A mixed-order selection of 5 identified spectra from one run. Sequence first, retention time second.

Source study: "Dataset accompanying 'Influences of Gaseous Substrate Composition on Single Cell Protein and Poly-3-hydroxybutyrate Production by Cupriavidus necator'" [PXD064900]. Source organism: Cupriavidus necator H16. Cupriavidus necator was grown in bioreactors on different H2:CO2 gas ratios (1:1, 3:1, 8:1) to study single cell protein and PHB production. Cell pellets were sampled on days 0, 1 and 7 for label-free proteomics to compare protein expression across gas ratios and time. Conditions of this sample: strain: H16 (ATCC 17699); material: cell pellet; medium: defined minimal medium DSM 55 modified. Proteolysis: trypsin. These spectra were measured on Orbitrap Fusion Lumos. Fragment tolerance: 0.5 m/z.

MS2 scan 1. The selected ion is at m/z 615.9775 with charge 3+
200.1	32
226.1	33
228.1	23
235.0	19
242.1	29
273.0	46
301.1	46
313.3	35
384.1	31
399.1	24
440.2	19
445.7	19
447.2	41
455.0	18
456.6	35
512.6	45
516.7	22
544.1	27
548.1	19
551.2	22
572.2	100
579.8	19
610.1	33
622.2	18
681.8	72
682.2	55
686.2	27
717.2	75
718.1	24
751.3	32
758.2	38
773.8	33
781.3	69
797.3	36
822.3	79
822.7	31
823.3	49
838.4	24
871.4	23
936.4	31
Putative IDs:
#1 HYAEAPKNIAEAVM[+15.9949]SAK | 99%
Labelled peaks: 551.2 (y5+), 622.2 (y6+), 751.3 (y7+), 822.3 (y8+), 773.8 (y15++), 301.1 (b2+), 572.2 (b5+), 797.3 (b7+), 399.1 (b7++), 456.6 (b8++), 512.6 (b9++), 548.1 (b10++), 200.1 (y2-H2O+), 273.0 (a2+), 516.7 (y10-NH3++ or y10-H2O++), 610.1 (p-H2O+++)
tR = 78.8 min

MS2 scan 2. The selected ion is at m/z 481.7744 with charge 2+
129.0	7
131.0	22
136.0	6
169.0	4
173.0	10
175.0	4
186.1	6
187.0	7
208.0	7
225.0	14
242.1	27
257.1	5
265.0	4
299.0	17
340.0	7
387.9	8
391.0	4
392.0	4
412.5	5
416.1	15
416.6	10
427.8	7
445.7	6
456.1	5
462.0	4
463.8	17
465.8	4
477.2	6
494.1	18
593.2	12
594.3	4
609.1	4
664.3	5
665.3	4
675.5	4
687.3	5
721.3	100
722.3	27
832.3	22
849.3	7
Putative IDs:
#1 LQGAVATFR | 99%
Labelled peaks: 175.0 (y1+), 494.1 (y4+), 593.2 (y5+), 664.3 (y6+), 721.3 (y7+), 849.3 (y8+), 242.1 (b2+), 299.0 (b3+), 477.2 (y4-NH3+), 832.3 (y8-NH3+), 416.1 (y8-H2O++), 225.0 (b2-NH3+), 594.3 (y5+ M+1), 722.3 (y7+ M+1)
tR = 60.6 min

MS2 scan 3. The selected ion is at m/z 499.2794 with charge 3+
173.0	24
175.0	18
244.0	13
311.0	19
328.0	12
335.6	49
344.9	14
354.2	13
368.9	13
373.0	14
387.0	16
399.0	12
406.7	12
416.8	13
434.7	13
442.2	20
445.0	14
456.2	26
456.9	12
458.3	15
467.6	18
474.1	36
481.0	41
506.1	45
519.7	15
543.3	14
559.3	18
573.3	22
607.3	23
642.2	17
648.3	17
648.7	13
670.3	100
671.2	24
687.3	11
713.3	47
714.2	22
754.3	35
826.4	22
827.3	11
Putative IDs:
#1 KQQAEGAIPVDAIR | 99%
Labelled peaks: 175.0 (y1+), 474.1 (y4+), 573.3 (y5+), 670.3 (y6+), 335.6 (y6++), 642.2 (b6+), 713.3 (b7+), 826.4 (b8+), 456.2 (b4+ or y9++), 671.2 (y6+ M+1), 714.2 (b7+ M+1), 827.3 (b8+ M+1)
tR = 65.4 min

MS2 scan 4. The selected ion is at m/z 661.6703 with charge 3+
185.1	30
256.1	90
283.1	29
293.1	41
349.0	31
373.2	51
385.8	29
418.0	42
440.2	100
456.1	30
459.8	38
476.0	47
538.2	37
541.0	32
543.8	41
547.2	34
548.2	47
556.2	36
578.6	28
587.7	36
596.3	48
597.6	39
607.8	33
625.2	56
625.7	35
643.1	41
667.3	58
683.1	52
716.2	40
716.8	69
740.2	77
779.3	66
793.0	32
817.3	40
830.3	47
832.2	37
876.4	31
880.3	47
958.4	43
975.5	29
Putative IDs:
#1 QYVIDDYKQYNLPAPR | 99%
Labelled peaks: 440.2 (y4+), 667.3 (y6+), 830.3 (y7+), 958.4 (y8+), 543.8 (y9++), 625.2 (y10++), 683.1 (y11++), 740.2 (y12++), 716.2 (b11++ or b6-H2O+)
tR = 96.5 min

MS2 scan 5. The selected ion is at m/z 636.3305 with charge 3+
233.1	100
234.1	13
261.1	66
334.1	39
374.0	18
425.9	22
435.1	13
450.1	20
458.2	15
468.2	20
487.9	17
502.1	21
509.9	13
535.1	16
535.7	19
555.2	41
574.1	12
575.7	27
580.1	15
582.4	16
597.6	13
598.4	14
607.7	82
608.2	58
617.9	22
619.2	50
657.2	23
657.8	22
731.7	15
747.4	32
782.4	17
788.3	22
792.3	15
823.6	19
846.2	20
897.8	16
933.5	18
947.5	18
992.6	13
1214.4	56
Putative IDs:
#1 IFADM[+15.9949]VPGITVKPEAM[+15.9949]R | 99%
Labelled peaks: 619.2 (y5+), 747.4 (y6+), 374.0 (y6++), 846.2 (y7+), 947.5 (y8+), 1214.4 (y11+), 607.7 (y11++), 657.2 (y12++), 788.3 (y14++), 897.8 (y16++), 261.1 (b2+), 233.1 (a2+)
tR = 92.6 min